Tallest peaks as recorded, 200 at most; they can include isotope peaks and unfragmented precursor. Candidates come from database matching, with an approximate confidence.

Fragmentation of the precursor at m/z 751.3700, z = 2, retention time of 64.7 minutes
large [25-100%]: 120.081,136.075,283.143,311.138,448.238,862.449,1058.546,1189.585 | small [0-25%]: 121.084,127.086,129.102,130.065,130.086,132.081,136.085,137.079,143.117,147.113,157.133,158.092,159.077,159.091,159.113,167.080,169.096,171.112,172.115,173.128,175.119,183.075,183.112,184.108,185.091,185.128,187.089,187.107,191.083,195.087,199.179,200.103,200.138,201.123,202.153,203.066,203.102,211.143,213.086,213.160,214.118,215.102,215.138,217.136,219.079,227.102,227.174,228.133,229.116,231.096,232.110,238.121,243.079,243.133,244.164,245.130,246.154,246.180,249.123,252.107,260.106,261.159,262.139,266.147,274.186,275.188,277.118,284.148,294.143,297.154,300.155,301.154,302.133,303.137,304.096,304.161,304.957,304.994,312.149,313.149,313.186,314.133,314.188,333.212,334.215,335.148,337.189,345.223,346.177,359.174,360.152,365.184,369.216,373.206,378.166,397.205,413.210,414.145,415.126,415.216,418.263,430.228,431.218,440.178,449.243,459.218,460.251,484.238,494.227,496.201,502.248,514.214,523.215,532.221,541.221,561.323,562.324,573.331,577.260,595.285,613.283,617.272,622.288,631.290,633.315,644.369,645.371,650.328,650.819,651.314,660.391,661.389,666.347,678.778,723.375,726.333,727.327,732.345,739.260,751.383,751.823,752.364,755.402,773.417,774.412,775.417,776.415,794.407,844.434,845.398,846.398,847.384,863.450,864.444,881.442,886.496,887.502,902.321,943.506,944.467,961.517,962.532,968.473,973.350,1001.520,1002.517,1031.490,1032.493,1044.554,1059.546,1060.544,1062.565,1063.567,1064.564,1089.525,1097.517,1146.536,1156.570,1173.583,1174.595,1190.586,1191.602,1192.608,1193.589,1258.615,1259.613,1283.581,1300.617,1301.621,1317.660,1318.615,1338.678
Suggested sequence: YFETVSDVLN[+0.9840]SVK - 99%
Mods: deamidation on N10; Monoisotopic mass: 1500.7348 Da; Precursor error: -6.2 ppm; Cleavages seen: 12 of 12; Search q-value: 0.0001; Precursor neutral mass: 1500.725 Da; Order not fixed by the main ion series: none
Peak annotations:
immonium F	120.081
immonium F iso1	121.084
y_1-H2O	129.102
y_1-NH3	130.086
immonium Y	136.075
immonium Y iso1	137.079
y_1	147.113
int(VS-CO)	159.113
int(VS-H2O)	169.096
int(TV-CO)	173.128
int(TV-H2O)	183.112
int(VS)	187.107
int(TV)	201.123
int(SD)	203.066
int(ET-CO)	203.102
int(ET-H2O)	213.086
int(VL)	213.160
int(DV)	215.102
int(LN[+0.9840])	229.116
int(ET)	231.096
y_2	246.180
int(FE-CO)	249.123
int(FE)	277.118
a_2	283.143
a_2 iso1	284.148
int(VSD)	302.133
int(VSD) iso1	303.137
b_2	311.138
y_3	333.212
y_3 iso1	334.215
int(FET-H2O)	360.152
int(FET)	378.166
int(SDVL)	415.216
y_4-H2O	430.228
b_3	440.178
y_4	448.238
y_4 iso1	449.243
b_4-H2O	523.215
y_5	561.323
y_5 iso1	562.324
b_5-H2O	622.288
y_6	660.391
y_6 iso1	661.389
b_6	727.327
y_7	775.417
y_7 iso1	776.415
y_8-H2O	844.434
y_8	862.449
y_8 iso1	863.450
y_9-H2O	943.506
y_9	961.517
y_10-H2O	1044.554
y_10	1062.565
y_10 iso1	1063.567
y_10 iso2	1064.564
y_11	1191.602
y_11 iso1	1192.608
y_12	1338.678

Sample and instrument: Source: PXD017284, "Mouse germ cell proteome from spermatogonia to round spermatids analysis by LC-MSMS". Sampled organism(s): Mus musculus. Recorded for this sample: material: male germ cells; time: round spermatids; fraction: fraction 1. Digestion enzyme: trypsin. Measured on Q Exactive HF (HCD).